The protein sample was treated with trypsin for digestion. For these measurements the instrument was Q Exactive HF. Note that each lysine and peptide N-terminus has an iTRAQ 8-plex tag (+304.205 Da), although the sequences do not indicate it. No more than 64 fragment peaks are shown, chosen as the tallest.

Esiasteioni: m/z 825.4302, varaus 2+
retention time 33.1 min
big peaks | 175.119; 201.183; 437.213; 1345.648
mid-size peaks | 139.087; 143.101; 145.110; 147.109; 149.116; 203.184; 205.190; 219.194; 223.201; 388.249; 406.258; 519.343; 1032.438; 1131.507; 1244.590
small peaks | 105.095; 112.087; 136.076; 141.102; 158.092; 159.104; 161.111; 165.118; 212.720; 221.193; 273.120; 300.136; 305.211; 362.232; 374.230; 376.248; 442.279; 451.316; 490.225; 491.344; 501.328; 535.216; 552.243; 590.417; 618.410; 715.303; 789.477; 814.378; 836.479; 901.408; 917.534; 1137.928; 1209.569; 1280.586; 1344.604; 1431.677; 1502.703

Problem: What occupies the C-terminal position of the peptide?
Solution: R = arginine.

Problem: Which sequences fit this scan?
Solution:
- TLVMSVYDFDR, probability 99%

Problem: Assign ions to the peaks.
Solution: y(1) (175.119) | y(3) (437.213) | y(4) (552.243) | y(5) (715.303) | y(6) (814.378) | y(7) (901.408) | y(8) (1032.438) | y(9) (1131.507) | y(10) (1244.590) | b(1) (406.258) | b(2) (519.343) | b(3) (618.410) | b(5) (836.479) | y(1)-NH3 (158.092) | y(2)-NH3 (273.120) | y(4)-NH3 (535.216) | b(2)-H2O (501.328) | b(6)-H2O (917.534) | a(2) (491.344) | a(3) (590.417) | imm. R-NH3 (112.087) | imm. Y (136.076) | intact tag (305.211)

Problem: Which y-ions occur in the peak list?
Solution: y1, y3, y4, y5, y6, y7, y8, y9 and y10.